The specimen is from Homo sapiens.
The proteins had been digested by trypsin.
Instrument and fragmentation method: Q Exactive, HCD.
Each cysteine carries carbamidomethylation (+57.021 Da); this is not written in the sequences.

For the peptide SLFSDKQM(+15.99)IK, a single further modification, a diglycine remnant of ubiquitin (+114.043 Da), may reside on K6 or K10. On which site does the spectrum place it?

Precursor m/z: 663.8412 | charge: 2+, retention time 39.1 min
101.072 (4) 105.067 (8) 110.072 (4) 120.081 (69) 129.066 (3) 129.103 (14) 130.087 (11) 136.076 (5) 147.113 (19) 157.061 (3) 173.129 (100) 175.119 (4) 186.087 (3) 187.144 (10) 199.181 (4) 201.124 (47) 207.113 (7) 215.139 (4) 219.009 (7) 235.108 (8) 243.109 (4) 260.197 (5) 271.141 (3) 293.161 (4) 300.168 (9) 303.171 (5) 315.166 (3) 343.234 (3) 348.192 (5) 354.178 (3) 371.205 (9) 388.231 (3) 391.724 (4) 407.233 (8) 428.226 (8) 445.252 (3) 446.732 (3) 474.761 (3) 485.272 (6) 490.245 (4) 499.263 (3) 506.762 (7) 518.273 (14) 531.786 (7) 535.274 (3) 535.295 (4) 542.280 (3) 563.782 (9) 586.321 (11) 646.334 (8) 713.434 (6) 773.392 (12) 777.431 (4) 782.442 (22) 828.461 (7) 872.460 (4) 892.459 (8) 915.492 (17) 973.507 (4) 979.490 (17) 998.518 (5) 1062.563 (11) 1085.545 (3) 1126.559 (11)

The answer is K6, corresponding to SLFSDK(+114.04)QM(+15.99)IK. Ion(s) y1 at 147.113, y2 at 260.197 and y3 at 407.233: match for K6, no match for K10.

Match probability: 0.99
Peak identities: 147.113 is y1; 260.197 is y2; 407.233 is y3; 535.295 is y4; 777.431 is y5; 892.459 is y6; 446.732 is y6++; 979.490 is y7; 490.245 is y7++; 1126.559 is y8; 563.782 is y8++; 201.124 is b2; 348.192 is b3; 129.103 is y1-H2O; 130.087 is y1-NH3; 343.234 is y3-CH4SO; 713.434 is y5-CH4SO; 828.461 is y6-CH4SO; 915.492 is y7-CH4SO; 1062.563 is y8-CH4SO; 531.786 is y8-CH4SO++; 173.129 is a2; 207.113 is int. FS-CO; 235.108 is int. FS; 371.205 is int. K(+114.04)Q; 101.072 is immonium Q; 120.081 is immonium F